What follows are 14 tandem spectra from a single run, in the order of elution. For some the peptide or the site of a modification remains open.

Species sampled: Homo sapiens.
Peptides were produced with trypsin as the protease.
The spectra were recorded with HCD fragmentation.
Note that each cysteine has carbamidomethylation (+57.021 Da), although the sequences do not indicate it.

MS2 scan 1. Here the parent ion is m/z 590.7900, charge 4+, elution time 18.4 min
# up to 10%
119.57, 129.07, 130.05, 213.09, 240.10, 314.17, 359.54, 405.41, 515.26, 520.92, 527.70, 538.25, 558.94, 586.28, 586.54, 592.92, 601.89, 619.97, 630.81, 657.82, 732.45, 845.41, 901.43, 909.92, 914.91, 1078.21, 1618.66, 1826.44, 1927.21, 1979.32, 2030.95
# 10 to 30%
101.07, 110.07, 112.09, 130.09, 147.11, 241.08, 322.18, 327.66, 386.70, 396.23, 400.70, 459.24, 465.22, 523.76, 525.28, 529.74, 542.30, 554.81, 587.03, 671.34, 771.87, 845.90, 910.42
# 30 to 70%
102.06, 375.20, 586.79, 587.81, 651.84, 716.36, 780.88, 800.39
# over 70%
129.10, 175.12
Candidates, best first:
1. RKEQEEEEQKEREKEAER (99%)
Identified fragments: {"175.12": "y1", "780.88": "y12++", "102.06": "imm(E)", "651.84": "y10++", "587.81": "y9++", "716.36": "y11++", "800.39": "b6", "375.20": "y3", "542.30": "b4", "396.23": "b3-H2O", "671.34": "b5", "465.22": "b7++", "459.24": "y7++", "910.42": "y14++ isotope", "523.76": "y8++", "400.70": "b6++", "101.07": "imm(Q)", "525.28": "b4-NH3", "529.74": "b8++", "771.87": "y12-H2O++", "327.66": "b5-NH3++", "112.09": "imm(R-NH3)", "520.92": "y12+++", "586.28": "p-H2O++++", "909.92": "y14++", "657.82": "b10++", "586.54": "p-NH3++++", "845.41": "y13++"}

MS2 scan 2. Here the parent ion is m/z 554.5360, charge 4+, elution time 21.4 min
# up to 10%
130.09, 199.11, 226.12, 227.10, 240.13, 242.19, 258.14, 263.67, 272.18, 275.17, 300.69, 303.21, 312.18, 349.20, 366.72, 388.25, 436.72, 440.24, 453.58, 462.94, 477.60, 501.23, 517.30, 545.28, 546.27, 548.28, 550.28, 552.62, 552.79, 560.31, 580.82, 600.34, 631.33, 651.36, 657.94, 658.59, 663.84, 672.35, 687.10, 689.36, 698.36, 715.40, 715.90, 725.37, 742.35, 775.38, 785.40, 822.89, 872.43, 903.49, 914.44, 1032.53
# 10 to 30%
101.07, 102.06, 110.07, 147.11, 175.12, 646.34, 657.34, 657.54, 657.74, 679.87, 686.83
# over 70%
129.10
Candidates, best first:
1. KGKGSLGSQGAKDEPEEELQK (99%)
Identified fragments: {"129.10": "y1-H2O", "147.11": "y1", "686.83": "y12++", "102.06": "imm(E)", "101.07": "imm(Q)", "646.34": "y5", "436.72": "y7++", "872.43": "y7", "672.35": "b14++", "130.09": "y1-NH3", "742.35": "y13-NH3++", "258.14": "y2-NH3", "550.28": "p-NH3++++", "715.40": "b8", "388.25": "y3", "775.38": "y6", "517.30": "y4", "822.89": "y15++", "275.17": "y2", "914.44": "b18++", "785.40": "b16++", "349.20": "b8-H2O++", "663.84": "b14-NH3++"}

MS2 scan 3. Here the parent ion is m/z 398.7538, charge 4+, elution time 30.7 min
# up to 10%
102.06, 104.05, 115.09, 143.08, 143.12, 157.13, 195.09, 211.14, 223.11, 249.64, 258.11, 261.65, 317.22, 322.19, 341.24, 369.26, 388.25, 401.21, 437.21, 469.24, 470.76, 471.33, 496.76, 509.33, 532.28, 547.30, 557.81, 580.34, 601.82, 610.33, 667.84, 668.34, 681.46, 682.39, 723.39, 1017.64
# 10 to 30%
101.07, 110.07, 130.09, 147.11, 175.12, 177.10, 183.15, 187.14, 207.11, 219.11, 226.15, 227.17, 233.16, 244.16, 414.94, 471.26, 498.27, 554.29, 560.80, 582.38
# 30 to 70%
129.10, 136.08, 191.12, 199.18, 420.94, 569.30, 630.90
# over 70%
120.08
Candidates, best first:
1. AFIPPKEKPIVKPK (99%)
Identified fragments: {"120.08": "imm(F)", "129.10": "y1-H2O", "191.12": "a2", "420.94": "y11+++", "630.90": "y11++", "582.38": "y10++", "244.16": "y2", "147.11": "y1", "226.15": "y2-H2O", "219.11": "b2", "130.09": "y1-NH3", "341.24": "y6++", "580.34": "int PPKEK", "681.46": "y6", "102.06": "imm(E)", "471.33": "y4"}

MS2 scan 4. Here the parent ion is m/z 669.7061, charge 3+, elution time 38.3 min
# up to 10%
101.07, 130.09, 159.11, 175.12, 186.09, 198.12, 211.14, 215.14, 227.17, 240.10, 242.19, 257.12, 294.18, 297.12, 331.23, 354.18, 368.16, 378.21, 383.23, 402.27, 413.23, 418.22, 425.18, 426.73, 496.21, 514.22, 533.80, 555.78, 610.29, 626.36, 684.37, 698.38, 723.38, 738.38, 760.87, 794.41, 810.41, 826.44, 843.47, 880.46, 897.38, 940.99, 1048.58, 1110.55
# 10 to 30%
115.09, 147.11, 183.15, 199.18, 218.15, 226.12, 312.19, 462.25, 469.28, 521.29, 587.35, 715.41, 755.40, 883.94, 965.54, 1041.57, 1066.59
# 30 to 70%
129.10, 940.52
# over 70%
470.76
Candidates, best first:
1. LKEQGQAPITPQQGQALAK via the M+1 peak (90%)
Identified fragments: {"470.76": "y9++", "940.52": "y9", "129.10": "y1-H2O", "755.40": "b7", "226.12": "int PQ", "587.35": "y6", "715.41": "y7", "1066.59": "b10", "312.19": "int PIT", "183.15": "int PI-CO", "965.54": "b9", "521.29": "y10++", "147.11": "y1", "218.15": "y2", "462.25": "y9-NH3++", "1041.57": "y10", "533.80": "b10++", "211.14": "int PI", "242.19": "b2", "354.18": "int PQQ", "426.73": "b8++", "698.38": "y7-NH3", "843.47": "y8", "101.07": "imm(Q)", "826.44": "y8-NH3", "186.09": "int QG", "257.12": "int QQ", "130.09": "y1-NH3", "626.36": "y12++", "1048.58": "b10-H2O", "294.18": "y6++", "738.38": "b7-NH3", "198.12": "int PQ-CO", "331.23": "y3", "402.27": "y4", "418.22": "b8-NH3++", "610.29": "int PQQGQA", "383.23": "int APIT", "215.14": "int IT", "794.41": "b15-NH3++", "684.37": "b6", "378.21": "b7++"}

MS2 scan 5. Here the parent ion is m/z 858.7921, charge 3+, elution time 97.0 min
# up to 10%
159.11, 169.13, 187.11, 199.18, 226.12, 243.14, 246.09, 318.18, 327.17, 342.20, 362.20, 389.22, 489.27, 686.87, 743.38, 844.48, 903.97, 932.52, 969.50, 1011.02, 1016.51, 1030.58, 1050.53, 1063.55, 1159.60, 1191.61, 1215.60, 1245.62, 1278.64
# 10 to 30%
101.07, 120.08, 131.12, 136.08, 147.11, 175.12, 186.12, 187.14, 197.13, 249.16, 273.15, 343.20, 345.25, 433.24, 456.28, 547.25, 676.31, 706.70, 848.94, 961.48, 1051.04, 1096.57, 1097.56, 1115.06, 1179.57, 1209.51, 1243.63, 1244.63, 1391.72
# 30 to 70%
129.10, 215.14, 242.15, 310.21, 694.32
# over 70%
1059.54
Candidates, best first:
1. LTLQPVDNSTISLQMGTNKVASQK via the M+1 peak (90%)
Identified fragments: {"1059.54": "y20++", "129.10": "y1-H2O", "215.14": "b2", "310.21": "b3-H2O", "187.14": "a2", "197.13": "b2-H2O", "101.07": "imm(Q)", "456.28": "b4", "1115.06": "y21-NH3++", "343.20": "int TLQ", "1051.04": "y20-NH3++", "147.11": "y1", "1391.72": "y13", "961.48": "y18++", "433.24": "y4", "362.20": "y3", "932.52": "y9", "903.97": "y17++", "1063.55": "y10", "1011.02": "y19++", "1191.61": "y11", "1050.53": "y20-H2O++"}

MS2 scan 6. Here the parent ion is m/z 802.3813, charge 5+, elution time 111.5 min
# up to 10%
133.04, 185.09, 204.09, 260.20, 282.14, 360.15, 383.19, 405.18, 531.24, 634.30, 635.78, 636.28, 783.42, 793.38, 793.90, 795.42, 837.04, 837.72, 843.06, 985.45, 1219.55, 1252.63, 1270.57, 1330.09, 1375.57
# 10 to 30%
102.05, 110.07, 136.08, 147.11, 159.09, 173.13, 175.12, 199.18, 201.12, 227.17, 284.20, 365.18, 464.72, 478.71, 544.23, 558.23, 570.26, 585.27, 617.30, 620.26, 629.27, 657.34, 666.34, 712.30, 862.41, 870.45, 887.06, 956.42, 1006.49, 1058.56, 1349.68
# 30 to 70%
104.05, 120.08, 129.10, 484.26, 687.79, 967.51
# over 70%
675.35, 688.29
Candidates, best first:
1. EGSHFPGPFMTSIGPAESHPHTPQMPPSTPSSSFLTTK via the M+1 peak (90%)
Identified fragments: {"675.35": "y13++", "484.26": "y9++", "967.51": "y9", "120.08": "imm(F)", "129.10": "y1-H2O", "104.05": "imm(M)", "558.23": "b5", "173.13": "int SI-CO", "201.12": "int SI", "666.34": "y13-H2O++", "478.71": "b9++", "1349.68": "y13", "870.45": "y8", "147.11": "y1", "956.42": "b9", "544.23": "b10++", "712.30": "b7", "102.05": "a1", "110.07": "imm(H)", "629.27": "b12-H2O++", "383.19": "int PPST", "1252.63": "y12", "783.42": "y7", "185.09": "int PS", "405.18": "b8++", "843.06": "b24+++", "282.14": "int PPS"}

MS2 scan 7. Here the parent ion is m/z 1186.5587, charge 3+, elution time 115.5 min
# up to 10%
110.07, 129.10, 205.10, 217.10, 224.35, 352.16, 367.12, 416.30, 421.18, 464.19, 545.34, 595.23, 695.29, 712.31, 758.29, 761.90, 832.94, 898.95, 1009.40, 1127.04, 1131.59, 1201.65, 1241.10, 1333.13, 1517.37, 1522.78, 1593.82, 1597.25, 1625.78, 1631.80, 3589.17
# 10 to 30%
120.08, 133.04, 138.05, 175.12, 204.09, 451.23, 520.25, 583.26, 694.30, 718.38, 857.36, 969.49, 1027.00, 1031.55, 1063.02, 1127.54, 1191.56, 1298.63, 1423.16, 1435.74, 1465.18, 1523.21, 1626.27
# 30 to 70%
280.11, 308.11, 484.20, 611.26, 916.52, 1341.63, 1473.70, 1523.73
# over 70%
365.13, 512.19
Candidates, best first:
1. CFGFVTYSNVEEADAAMAASPHAVDGNTVELKR via the M+1 peak (90%)
Identified fragments: {"365.13": "b3", "512.19": "b4", "484.20": "a4", "280.11": "a2", "1473.70": "y28++", "916.52": "y8", "308.11": "b2", "1341.63": "y26++", "611.26": "b5", "175.12": "y1", "1423.16": "y27++", "583.26": "a5", "120.08": "imm(F)", "1127.54": "y22++ isotope", "133.04": "a1", "1191.56": "y23++", "1435.74": "y13", "969.49": "y19++", "718.38": "y13++", "1465.18": "y28-NH3++", "857.36": "b7-H2O", "451.23": "int FGFV", "1523.21": "y29++", "1031.55": "y9", "694.30": "b6-H2O", "1027.00": "y20++", "416.30": "y3", "1333.13": "y26-NH3++", "761.90": "y14++", "352.16": "int FGF", "1593.82": "y15", "712.31": "b6", "1241.10": "y24++", "1127.04": "y22++", "205.10": "int FG", "1201.65": "y11", "1522.78": "y14", "832.94": "y16++", "110.07": "imm(H)", "545.34": "y4"}

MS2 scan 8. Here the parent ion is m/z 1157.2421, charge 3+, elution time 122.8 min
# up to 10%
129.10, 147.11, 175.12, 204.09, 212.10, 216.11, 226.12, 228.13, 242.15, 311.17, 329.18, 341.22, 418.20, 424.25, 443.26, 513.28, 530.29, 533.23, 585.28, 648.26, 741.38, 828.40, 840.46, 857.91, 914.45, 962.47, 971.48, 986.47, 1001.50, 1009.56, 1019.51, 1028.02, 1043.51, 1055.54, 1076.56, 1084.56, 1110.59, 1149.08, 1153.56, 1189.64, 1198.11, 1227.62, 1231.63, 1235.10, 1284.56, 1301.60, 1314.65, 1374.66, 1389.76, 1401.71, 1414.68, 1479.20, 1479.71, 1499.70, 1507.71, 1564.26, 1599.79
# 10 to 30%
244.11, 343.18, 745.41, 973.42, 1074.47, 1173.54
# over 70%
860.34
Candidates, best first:
1. KINSSPNVNTTASGVEDLNIIQVTIPDDDNER via the M+1 peak (90%)
Identified fragments: {"860.34": "y7", "1074.47": "y9", "973.42": "y8", "1173.54": "y10", "1028.02": "b20++", "1301.60": "y11", "1414.68": "y12", "971.48": "b19++", "840.46": "b8", "648.26": "y5", "418.20": "y3", "914.45": "b18++", "530.29": "b5", "533.23": "y4", "175.12": "y1", "228.13": "int IN", "242.15": "int IQ", "311.17": "int PNV", "1227.62": "b12", "857.91": "b17++", "341.22": "int LNI", "1284.56": "y11-NH3", "1198.11": "b23++", "1314.65": "b13", "962.47": "b19-H2O++", "1019.51": "b20-NH3++", "212.10": "int PN", "329.18": "int QVT", "741.38": "b7", "1055.54": "b10", "443.26": "b4", "1599.79": "b16", "1084.56": "b21++"}

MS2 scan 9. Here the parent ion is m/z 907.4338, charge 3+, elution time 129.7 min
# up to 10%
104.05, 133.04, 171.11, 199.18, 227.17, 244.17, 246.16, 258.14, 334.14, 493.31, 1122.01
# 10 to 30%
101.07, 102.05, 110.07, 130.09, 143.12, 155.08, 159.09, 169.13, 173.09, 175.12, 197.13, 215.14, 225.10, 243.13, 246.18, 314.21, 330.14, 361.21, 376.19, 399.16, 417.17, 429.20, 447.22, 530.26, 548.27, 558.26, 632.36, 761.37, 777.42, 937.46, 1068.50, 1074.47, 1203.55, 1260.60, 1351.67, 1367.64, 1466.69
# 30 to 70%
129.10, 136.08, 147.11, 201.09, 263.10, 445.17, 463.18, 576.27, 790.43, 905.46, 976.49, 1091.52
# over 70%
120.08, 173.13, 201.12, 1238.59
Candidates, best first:
1. TVLSAN[Deamidated]ADHMAQIEGLMDDVDFKAK (40%)
2. TVLSANADHMAQ[Deamidated]IEGLMDDVDFKAK (35%)
3. TVLSANADHMAQIEGLMDDVDFKAK via the M+1 peak (15%)
Identified fragments for the first candidate: {"173.13": "a2", "1238.59": "y11", "120.08": "imm(F)", "201.12": "b2", "129.10": "y1-H2O", "147.11": "y1", "1068.50": "y9", "1260.60": "y23++", "101.07": "imm(Q)", "937.46": "y8", "130.09": "y1-NH3", "110.07": "imm(H)", "314.21": "b3", "102.05": "imm(E)", "1367.64": "y12", "104.05": "imm(M)", "493.31": "y4"}

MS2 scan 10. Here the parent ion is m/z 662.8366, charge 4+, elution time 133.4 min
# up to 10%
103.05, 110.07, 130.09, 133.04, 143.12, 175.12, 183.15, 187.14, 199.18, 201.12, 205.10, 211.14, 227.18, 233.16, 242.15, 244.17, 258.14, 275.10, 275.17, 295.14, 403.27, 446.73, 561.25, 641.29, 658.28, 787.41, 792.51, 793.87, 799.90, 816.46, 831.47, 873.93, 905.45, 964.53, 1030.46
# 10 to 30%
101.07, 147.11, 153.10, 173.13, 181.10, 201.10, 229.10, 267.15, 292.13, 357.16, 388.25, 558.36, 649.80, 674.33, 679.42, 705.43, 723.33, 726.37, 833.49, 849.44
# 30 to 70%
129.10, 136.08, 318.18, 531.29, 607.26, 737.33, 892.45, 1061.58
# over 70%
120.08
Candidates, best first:
1. KVEAAHCAACDLFIPMQFGIIQK via the M+1 peak (90%)
Identified fragments: {"120.08": "imm(F)", "607.26": "b11++", "1061.58": "y9", "737.33": "b13++", "531.29": "y9++", "318.18": "int FGI", "129.10": "y1-H2O", "201.10": "int PM-CO", "357.16": "int PMQ", "705.43": "y6", "833.49": "y7", "229.10": "int PM", "558.36": "y5", "674.33": "int PMQFGI", "147.11": "y1", "101.07": "imm(Q)", "388.25": "y3", "275.17": "y2", "110.07": "imm(H)", "816.46": "y7-NH3", "258.14": "y2-NH3", "793.87": "b14++", "205.10": "int FG", "964.53": "y8", "130.09": "y1-NH3", "211.14": "b2-NH3", "199.18": "int II-CO", "133.04": "imm(C(cam))", "227.18": "int II", "561.25": "int PMQFG", "242.15": "int IQ"}

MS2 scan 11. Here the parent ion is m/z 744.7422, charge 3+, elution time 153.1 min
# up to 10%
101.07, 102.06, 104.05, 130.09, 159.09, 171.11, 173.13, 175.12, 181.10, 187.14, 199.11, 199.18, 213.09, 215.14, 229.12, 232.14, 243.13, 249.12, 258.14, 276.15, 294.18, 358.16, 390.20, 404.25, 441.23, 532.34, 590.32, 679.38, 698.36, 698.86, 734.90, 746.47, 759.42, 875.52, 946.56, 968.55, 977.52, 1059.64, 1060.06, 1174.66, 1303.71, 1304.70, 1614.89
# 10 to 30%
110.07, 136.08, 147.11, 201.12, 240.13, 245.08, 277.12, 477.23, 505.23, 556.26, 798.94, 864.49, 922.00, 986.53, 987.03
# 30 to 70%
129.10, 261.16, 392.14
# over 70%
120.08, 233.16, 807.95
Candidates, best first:
1. IFEDIPTLEDLAETLKKEK (99%)
Identified fragments: {"807.95": "y14++", "120.08": "imm(F)", "233.16": "a2", "261.16": "b2", "392.14": "int FED", "129.10": "y1-H2O", "987.03": "y17++ isotope", "505.23": "b4", "986.53": "y17++", "245.08": "int ED", "556.26": "int PTLED", "922.00": "y16++", "277.12": "int FE", "864.49": "y15++", "201.12": "int DI-CO", "798.94": "y14-H2O++", "147.11": "y1", "477.23": "a4", "199.11": "int PT", "946.56": "y8", "258.14": "y2-H2O", "171.11": "int PT-CO", "404.25": "y3", "358.16": "int EDI", "977.52": "y17-H2O++", "249.12": "int FE-CO", "1614.89": "y14", "1174.66": "y10", "1060.06": "y18++", "1059.64": "y9", "102.06": "imm(E)", "276.15": "y2", "532.34": "y4", "441.23": "int PTLE", "1303.71": "y11", "181.10": "int PT-H2O", "229.12": "int DI", "390.20": "b3", "759.42": "y13++", "130.09": "y1-NH3", "215.14": "int TL", "746.47": "y6", "187.14": "int TL-CO", "243.13": "int LE", "875.52": "y7"}

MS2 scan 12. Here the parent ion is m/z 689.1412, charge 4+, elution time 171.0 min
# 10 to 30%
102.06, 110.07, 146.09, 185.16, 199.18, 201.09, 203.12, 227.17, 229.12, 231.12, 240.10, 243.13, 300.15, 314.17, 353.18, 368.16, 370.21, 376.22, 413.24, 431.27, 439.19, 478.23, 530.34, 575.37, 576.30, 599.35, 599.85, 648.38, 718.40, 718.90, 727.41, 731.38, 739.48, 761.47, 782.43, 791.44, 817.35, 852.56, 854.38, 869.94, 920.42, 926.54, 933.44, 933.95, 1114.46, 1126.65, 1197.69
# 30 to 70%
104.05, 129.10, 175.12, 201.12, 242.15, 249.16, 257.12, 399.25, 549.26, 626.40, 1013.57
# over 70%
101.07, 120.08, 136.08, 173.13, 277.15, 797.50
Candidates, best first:
1. IYVAELIQQLQQQALSEPAVVQKR via the M+1 peak (90%)
Identified fragments: {"136.08": "imm(Y)", "797.50": "y7", "101.07": "imm(Q)", "277.15": "b2", "249.16": "a2", "399.25": "y7++", "175.12": "y1", "1013.57": "y9", "314.17": "int AEL", "370.21": "int IQQ", "576.30": "b5", "300.15": "int VAE", "530.34": "y4", "102.06": "imm(E)", "782.43": "y14-H2O++", "718.90": "y13-NH3++", "1126.65": "y10", "599.85": "y11++ isotope", "926.54": "y8", "376.22": "b3", "791.44": "y14++", "718.40": "y13-H2O++", "413.24": "int VAEL", "599.35": "y11++", "431.27": "y3", "727.41": "y13++", "1197.69": "y11"}

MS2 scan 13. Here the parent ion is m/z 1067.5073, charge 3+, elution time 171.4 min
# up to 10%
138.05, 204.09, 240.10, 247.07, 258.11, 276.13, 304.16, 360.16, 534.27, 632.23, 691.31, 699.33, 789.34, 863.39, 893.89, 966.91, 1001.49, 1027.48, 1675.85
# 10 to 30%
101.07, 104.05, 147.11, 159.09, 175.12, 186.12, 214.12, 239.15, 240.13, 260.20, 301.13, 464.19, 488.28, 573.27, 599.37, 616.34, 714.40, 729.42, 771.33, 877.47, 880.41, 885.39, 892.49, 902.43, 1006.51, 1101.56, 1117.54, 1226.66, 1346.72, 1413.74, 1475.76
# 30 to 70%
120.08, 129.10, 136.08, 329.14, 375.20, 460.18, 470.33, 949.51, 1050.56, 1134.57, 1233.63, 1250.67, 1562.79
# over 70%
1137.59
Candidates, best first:
1. QKFFEEAFQQDMEQYLSTGYLQIAER via the M+1 peak (90%)
Identified fragments: {"1137.59": "y10", "949.51": "y8", "1250.67": "y11", "1050.56": "y9", "136.08": "imm(Y)", "375.20": "y3", "120.08": "b2-H2O++", "616.34": "y5", "729.42": "y6", "175.12": "y1", "488.28": "y4", "1413.74": "y12", "892.49": "y7", "101.07": "a1", "239.15": "b2-H2O", "880.41": "b7", "104.05": "imm(M)", "240.13": "b2-NH3", "893.89": "b14++", "247.07": "int DM", "863.39": "b7-NH3", "966.91": "b15-NH3++", "1027.48": "b8", "240.10": "int EQ-H2O", "304.16": "y2", "258.11": "int EQ", "276.13": "int FQ", "534.27": "b4-NH3"}

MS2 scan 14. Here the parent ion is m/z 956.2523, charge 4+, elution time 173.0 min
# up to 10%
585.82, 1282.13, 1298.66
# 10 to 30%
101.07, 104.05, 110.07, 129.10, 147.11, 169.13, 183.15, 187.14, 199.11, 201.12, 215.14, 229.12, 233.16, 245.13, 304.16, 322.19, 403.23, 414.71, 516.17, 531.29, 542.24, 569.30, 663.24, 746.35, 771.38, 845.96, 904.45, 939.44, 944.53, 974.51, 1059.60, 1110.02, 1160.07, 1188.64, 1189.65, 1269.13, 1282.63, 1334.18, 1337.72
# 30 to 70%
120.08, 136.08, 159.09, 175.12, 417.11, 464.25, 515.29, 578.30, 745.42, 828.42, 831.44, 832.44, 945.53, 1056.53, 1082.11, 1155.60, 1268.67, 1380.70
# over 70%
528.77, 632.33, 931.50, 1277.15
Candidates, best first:
1. TRGSIPTDVEVLPTETEIHNEPFLTLWLTQVER via the M+1 peak (90%)
Identified fragments: {"931.50": "y7", "632.33": "y5", "1277.15": "y21++", "528.77": "b10++", "578.30": "b11++", "159.09": "imm(W)", "1056.53": "b10", "1268.67": "b12", "1155.60": "b11", "745.42": "y6", "120.08": "imm(F)", "175.12": "y1", "464.25": "b9++", "515.29": "b5", "828.42": "b8", "101.07": "imm(Q)", "531.29": "y4", "542.24": "int PTDVE", "215.14": "int LT", "1282.63": "b23++ isotope", "403.23": "y3", "414.71": "b8++", "304.16": "y2", "187.14": "int LT-CO", "229.12": "int VE", "199.11": "int PT", "569.30": "b11-H2O++", "1160.07": "b21++", "110.07": "imm(H)", "201.12": "int SI", "904.45": "b17-H2O++", "245.13": "int PF", "1282.13": "b23++"}